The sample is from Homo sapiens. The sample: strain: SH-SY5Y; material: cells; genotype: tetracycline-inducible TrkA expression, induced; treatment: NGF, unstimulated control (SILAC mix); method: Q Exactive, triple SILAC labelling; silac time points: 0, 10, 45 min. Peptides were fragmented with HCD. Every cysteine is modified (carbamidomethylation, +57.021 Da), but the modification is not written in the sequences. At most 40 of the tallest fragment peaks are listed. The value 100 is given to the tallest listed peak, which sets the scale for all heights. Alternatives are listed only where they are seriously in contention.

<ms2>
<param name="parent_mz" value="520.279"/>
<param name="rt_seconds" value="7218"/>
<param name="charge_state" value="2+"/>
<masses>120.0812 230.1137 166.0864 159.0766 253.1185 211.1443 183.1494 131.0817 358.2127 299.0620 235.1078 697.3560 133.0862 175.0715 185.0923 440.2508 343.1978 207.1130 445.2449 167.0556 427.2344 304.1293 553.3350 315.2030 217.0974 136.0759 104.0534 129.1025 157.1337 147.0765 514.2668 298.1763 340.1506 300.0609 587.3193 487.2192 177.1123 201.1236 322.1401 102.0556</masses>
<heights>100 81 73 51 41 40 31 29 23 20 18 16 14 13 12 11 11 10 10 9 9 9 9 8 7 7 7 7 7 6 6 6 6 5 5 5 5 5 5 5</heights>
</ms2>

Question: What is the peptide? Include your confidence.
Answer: SAALPIFSSF (prob. 99%)

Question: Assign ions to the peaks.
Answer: immonium F 120.08 | a2 131.08 | int(SS-CO) 147.08 | b2 159.08 | y1 166.09 | int(SS) 175.07 | int(LP-CO) 183.15 | int(LP) 211.14 | b3 230.11 | y2-H2O 235.11 | y2 253.12 | a4 315.20 | y3-H2O 322.14 | y3 340.15 | b4 343.20 | int(PIF) 358.21 | b5 440.25 | int(PIFS) 445.24 | y4 487.22 | b6 553.34 | y6 697.36

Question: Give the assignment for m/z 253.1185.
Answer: Peak m/z 253.1185 -> y2: the last 2 residues (SF), charge 1+.

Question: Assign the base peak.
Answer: m/z: 120.0812 | Ion: immonium F | Description: the immonium ion of phenylalanine

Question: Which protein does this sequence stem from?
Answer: Ribosomal L1 domain-containing protein 1 (RSL1D1, O76021), residues 258 to 267.